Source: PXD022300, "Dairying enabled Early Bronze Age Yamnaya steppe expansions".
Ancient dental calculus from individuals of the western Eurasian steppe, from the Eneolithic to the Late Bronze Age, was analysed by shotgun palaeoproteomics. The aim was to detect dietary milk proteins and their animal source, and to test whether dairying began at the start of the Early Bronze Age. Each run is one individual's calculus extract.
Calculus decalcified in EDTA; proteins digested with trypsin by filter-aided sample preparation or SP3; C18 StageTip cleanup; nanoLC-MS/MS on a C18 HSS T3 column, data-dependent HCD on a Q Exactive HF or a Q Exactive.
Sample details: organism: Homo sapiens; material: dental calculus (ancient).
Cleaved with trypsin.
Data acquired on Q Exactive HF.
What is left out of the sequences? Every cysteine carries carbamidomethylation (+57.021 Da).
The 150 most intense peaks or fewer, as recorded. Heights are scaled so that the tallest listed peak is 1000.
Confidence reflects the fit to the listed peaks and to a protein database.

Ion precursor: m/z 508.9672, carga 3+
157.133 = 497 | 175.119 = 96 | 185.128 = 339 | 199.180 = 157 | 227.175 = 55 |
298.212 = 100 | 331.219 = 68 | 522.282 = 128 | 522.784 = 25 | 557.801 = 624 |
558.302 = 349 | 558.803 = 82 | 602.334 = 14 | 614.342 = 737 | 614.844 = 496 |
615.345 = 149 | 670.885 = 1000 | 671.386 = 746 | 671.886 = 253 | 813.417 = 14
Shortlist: {"ALLLANVVEAAERR": 0.99}
Formula: C66H117N21O20 | Theoretical neutral mass: 1523.8784 Da | Precursor error: +0.9 ppm | Bond coverage: 7 of 13 | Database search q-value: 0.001 | Measured neutral mass: 1523.880 Da
Fragment ions: {"175.12": "y1", "331.22": "y2", "602.33": "y5", "522.28": "y9++", "557.80": "y10++", "614.34": "y11++", "670.89": "y12++", "185.13": "b2", "298.21": "b3", "813.42": "y7-NH3", "157.13": "a2", "199.18": "LL-CO internal", "227.18": "LL internal", "522.78": "y9++ 13C", "558.30": "y10++ 13C", "558.80": "y10++ 13C2", "614.84": "y11++ 13C", "615.35": "y11++ 13C2", "671.39": "y12++ 13C", "671.89": "y12++ 13C2"}